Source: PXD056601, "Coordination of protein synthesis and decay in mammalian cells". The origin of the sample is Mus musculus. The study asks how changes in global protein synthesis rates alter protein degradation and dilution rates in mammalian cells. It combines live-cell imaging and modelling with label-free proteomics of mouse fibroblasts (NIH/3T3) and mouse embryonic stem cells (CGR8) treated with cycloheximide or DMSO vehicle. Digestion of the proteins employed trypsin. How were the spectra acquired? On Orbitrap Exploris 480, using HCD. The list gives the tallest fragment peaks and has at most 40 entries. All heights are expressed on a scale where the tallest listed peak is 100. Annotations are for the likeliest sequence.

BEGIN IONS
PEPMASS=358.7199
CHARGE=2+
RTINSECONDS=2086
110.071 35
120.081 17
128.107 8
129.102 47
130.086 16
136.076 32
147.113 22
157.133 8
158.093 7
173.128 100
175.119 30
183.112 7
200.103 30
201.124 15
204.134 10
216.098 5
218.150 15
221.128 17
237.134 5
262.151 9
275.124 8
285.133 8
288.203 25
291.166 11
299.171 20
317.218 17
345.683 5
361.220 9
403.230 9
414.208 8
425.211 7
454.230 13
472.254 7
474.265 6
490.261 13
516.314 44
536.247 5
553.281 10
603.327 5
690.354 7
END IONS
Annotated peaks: y1-H2O at 129.10, y1-NH3 at 130.09, y1 at 147.11, a2 at 173.13, b2-H2O at 183.11, b2 at 201.12, y2 at 218.15, internal-VAQ at 299.17, y3 at 317.22, y5 at 516.31
Rank 1: TVAQVAK
Estimated confidence: moderate
Close rivals: LSLANAK - very weak